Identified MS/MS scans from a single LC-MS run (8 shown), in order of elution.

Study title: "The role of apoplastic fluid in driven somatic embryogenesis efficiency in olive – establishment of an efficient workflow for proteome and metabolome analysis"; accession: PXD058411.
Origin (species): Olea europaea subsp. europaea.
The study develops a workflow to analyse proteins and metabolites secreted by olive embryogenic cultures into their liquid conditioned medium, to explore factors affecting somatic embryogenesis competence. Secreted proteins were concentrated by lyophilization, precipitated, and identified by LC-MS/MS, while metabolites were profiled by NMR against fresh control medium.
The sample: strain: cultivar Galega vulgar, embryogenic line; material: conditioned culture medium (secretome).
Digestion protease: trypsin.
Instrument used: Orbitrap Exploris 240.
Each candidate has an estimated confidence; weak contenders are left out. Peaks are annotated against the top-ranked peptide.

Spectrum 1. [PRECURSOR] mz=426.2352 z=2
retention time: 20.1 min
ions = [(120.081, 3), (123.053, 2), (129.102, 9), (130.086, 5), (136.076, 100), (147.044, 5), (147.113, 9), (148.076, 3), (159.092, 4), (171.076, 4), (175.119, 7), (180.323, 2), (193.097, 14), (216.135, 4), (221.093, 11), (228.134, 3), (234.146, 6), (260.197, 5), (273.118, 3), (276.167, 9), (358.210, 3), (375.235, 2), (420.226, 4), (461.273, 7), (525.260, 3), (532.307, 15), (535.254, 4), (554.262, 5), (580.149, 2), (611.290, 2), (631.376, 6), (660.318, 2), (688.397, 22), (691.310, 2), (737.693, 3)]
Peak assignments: 147.113 y1, 260.197 y2, 461.273 y4, 532.307 y5, 631.376 y6, 688.397 y7, 221.093 b2, 129.102 y1-H2O, 130.086 y1-NH3, 193.097 a2, 228.134 internal-NI, 273.118 internal-ASN, 136.076 immonium Y
Top candidate: YGVASNIK
Reliability: high, 99%
Mods: none | Mass error: +1.1 ppm | From protein: glucan endo-1,3-beta-D-glucosidase (OLEA9_A078014, A0A8S0UNL5) | Residues: 146-153

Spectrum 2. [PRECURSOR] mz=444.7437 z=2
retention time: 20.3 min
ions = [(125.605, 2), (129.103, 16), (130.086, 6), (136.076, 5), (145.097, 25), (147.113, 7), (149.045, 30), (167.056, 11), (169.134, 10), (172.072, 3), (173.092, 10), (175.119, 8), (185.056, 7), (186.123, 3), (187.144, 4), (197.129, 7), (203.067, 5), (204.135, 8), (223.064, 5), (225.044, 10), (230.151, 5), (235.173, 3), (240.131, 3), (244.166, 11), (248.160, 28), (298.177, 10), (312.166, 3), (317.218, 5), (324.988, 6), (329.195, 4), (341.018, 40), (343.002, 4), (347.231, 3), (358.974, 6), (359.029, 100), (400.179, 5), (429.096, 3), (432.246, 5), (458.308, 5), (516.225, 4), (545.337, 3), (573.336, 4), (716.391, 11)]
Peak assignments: 147.113 y1, 204.135 y2, 317.218 y3, 432.246 y4, 716.391 y7, 173.092 b2, 129.103 y1-H2O, 130.086 y1-NH3, 186.123 y2-H2O, 145.097 a2
Top candidate: TAGNIDIGK
Reliability: high, 99%
Mods: none | Mass error: +1.8 ppm | From protein: non-specific serine/threonine protein kinase (OLEA9_A007915, A0A8S0V4D3) | Residues: 442-450

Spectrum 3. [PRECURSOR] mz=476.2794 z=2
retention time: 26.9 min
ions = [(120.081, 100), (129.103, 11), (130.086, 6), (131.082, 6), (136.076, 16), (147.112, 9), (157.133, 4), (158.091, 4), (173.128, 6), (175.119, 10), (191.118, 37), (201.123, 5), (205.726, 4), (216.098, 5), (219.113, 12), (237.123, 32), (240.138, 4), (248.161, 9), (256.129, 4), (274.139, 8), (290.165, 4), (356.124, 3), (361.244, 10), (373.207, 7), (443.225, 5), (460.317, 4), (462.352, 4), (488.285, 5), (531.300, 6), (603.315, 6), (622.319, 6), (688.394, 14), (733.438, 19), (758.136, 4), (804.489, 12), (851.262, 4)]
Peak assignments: 147.112 y1, 248.161 y2, 361.244 y3, 460.317 y4, 733.438 y7, 804.489 y8, 219.113 b2, 129.103 y1-H2O, 130.086 y1-NH3, 191.118 a2, 256.129 internal-SSV-H2O, 274.139 internal-SSV, 373.207 internal-SSVV, 120.081 immonium F
Top candidate: FASSVVITK
Reliability: high, 99%
Mods: none | Mass error: +0.6 ppm

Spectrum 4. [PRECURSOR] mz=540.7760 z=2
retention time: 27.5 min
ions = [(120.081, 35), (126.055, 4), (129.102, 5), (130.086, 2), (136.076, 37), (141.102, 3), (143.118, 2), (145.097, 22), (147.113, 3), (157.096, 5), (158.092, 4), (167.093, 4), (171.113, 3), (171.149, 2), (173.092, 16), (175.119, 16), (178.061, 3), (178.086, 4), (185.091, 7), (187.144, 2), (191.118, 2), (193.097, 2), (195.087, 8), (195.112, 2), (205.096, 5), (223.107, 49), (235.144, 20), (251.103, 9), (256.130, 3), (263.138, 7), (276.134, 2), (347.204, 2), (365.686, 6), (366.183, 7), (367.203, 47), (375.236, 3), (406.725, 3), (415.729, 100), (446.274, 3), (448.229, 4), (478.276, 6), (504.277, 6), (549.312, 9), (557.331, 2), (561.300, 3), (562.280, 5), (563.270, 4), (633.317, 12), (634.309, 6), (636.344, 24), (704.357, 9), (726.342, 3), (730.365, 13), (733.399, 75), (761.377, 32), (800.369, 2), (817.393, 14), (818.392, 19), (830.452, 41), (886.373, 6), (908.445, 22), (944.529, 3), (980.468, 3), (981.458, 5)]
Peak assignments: 175.119 y1, 375.236 y3, 504.277 y4, 633.317 y5, 704.357 y6, 761.377 y7, 908.445 y8, 173.092 b2, 158.092 y1-NH3, 145.097 a2, 276.134 internal-AFG, 120.081 immonium F
Top candidate: TAFGAEELSR
Reliability: fairly high, 90%
Mods: none | Mass error: +11.8 ppm

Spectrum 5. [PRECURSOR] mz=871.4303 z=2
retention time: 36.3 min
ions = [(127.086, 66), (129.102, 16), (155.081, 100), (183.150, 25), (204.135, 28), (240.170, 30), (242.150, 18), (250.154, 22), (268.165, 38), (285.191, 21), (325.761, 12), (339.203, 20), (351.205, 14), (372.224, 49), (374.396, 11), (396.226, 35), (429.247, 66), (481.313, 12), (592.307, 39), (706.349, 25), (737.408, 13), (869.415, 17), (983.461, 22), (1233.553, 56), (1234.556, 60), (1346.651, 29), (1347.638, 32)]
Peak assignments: 204.135 y2, 372.224 y4, 429.247 y5, 592.307 y6, 706.349 y7, 869.415 y8, 983.461 y9, 1233.553 y11, 1346.651 y12, 155.081 b2, 268.165 b3, 396.226 b4, 129.102 y1-H2O, 250.154 b3-H2O, 127.086 a2, 240.170 a3, 242.150 internal-IQ, 339.203 internal-PIQ, 1234.556 y11 isotope
Top candidate: GPIQISYNYNYGPAGK
Reliability: high, 99%
Mods: none | Mass error: -0.6 ppm | From protein: Basic endochitinase-like (OLEA9_A025476, I7AXR1) | Residues: 136-151

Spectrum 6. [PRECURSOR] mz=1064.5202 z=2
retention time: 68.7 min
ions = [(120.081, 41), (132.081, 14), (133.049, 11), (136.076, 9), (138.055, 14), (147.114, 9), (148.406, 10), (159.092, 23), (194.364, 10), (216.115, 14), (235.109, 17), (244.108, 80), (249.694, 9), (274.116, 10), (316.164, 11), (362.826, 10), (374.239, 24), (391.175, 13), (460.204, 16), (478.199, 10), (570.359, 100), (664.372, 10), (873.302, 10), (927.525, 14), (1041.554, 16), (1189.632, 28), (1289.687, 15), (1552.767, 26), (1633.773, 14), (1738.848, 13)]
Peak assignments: 147.114 y1, 374.239 y3, 570.359 y5, 927.525 y8, 1041.554 y9, 1289.687 y11, 244.108 b2, 391.175 b3, 460.204 b4-H2O, 216.115 a2, 235.109 internal-FS, 120.081 immonium F, 159.092 immonium W
Top candidate: GWFSVDFTFNDLEPVNLK
Reliability: fairly high, 90%
Mods: none | Mass error: -2.6 ppm | From protein: glycerophosphodiester phosphodiesterase (OLEA9_A085544, A0A8S0PVG8) | Residues: 122-139

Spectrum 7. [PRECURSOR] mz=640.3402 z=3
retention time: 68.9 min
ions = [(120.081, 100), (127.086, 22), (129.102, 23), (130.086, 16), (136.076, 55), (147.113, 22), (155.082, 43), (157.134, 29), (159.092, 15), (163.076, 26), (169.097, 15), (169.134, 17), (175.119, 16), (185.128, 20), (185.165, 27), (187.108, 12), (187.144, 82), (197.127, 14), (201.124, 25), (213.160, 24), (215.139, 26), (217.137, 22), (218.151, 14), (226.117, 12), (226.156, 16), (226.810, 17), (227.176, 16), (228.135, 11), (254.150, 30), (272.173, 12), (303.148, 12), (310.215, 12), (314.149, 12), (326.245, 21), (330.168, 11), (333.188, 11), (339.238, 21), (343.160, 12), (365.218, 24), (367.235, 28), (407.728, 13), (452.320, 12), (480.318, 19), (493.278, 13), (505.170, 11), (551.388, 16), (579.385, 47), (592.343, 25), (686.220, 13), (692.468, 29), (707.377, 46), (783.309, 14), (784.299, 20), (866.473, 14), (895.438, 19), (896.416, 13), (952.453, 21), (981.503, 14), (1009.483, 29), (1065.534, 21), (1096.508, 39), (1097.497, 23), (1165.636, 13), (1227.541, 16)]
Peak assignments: 147.113 y1, 218.151 y2, 365.218 y3, 493.278 y4, 592.343 y5, 707.377 y6, 895.438 y8, 952.453 y9, 1009.483 y10, 1096.508 y11, 1227.541 y12, 155.082 b2, 254.150 b3, 367.235 b4, 480.318 b5, 579.385 b6, 692.468 b7, 129.102 y1-H2O, 130.086 y1-NH3, 201.124 y2-NH3, 127.086 a2, 226.156 a3, 339.238 a4, 452.320 a5, 551.388 a6, 169.134 internal-PV-CO, 185.165 internal-VI-CO, 197.127 internal-PV, 213.160 internal-VI, 227.176 internal-IL, 228.135 internal-VQ, 310.215 internal-PVI, 326.245 internal-VIL, 343.160 internal-DVQ, 120.081 immonium F
Top candidate: GPVILVIMSGGGMDVQFAK
Reliability: high, 99%
Mods: none | Mass error: -3.6 ppm

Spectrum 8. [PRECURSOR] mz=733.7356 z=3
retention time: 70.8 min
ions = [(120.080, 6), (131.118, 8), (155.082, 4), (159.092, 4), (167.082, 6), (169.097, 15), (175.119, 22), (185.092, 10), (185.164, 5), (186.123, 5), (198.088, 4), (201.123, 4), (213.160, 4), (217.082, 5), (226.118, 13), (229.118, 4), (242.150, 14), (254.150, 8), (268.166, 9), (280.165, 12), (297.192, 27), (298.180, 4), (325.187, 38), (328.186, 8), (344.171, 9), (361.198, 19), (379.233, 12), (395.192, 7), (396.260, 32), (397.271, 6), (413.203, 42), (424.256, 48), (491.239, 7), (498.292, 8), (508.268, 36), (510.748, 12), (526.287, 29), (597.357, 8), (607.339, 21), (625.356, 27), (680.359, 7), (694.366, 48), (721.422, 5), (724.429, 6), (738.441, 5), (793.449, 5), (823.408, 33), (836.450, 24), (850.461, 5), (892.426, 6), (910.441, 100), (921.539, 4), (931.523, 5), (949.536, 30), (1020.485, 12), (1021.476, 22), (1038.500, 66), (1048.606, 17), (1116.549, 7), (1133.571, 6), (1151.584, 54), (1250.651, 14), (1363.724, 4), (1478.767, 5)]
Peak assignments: 175.119 y1, 361.198 y2, 508.268 y3, 607.339 y4, 694.366 y5, 823.408 y6, 910.441 y7, 1038.500 y8, 1151.584 y9, 1250.651 y10, 1363.724 y11, 1478.767 y12, 254.150 b3, 325.187 b4, 424.256 b5, 721.422 b8, 836.450 b9, 949.536 b10, 1048.606 b11, 344.171 y2-NH3, 491.239 y3-NH3, 892.426 y7-H2O, 1020.485 y8-H2O, 1021.476 y8-NH3, 510.748 y8-H2O++, 1133.571 y9-H2O, 931.523 b10-H2O, 297.192 a4, 396.260 a5, 921.539 a10, 155.082 internal-GP, 167.082 internal-PS-H2O, 169.097 internal-PA, 185.092 internal-PS, 185.164 internal-LV-CO, 201.123 internal-SI, 213.160 internal-LV, 217.082 internal-SE, 226.118 internal-GPA, 229.118 internal-ID, 242.150 internal-LQ, 268.166 internal-PAV, 328.186 internal-DLV, 413.203 internal-PSID, 526.287 internal-PSIDL, 625.356 internal-PSIDLV, 120.080 immonium F, 159.092 immonium W
Top candidate: VGPAVPSIDLVLQSESVFWR
Reliability: high, 99%
Mods: none | Mass error: +5.2 ppm | From protein: Basic 7S globulin-like (OLEA9_A000462, A0A8S0VLB5) | Residues: 344-363